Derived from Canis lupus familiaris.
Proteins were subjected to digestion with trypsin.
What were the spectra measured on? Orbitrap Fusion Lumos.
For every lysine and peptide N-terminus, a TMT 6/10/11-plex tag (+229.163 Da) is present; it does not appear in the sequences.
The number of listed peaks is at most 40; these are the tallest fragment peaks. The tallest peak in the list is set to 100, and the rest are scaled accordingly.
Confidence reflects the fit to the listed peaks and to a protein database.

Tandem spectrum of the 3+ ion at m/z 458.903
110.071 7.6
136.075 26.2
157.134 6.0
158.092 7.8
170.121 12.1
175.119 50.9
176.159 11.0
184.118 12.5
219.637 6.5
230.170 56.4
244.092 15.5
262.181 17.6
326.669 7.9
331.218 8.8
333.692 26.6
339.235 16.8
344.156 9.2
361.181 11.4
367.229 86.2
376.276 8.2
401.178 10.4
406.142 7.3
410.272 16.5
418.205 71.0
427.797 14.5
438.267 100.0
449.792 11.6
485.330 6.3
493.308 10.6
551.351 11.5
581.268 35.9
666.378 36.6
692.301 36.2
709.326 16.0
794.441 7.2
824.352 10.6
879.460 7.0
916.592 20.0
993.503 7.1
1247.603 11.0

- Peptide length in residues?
  10 residues in total.

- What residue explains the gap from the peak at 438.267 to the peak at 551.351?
  Spacing 113.084 -> leucine or isoleucine (L/I), residue mass 113.084.

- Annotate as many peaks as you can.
  y1: 175.119
y3: 361.181
y4: 418.205
y5: 581.268
y6: 709.326
y7: 824.352
b1: 367.229
b1^2: 184.118
b2: 438.267
b2^2: 219.637
b3: 551.351
b4: 666.378
b4^2: 333.692
b5: 794.441
y1-NH3: 158.092
y3-NH3: 344.156
y4-NH3: 401.178
y6-NH3: 692.301
a1: 339.235
a2: 410.272
internal-DQ: 244.092
imm. H: 110.071
imm. Y: 136.075
tag ion: 230.170

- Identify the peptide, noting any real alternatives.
  HALDQYGGER
How sure: confident

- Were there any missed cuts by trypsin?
  Count: 0.

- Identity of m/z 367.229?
  mz=367.229; ion=b1; description=the first residue (H), charge 1+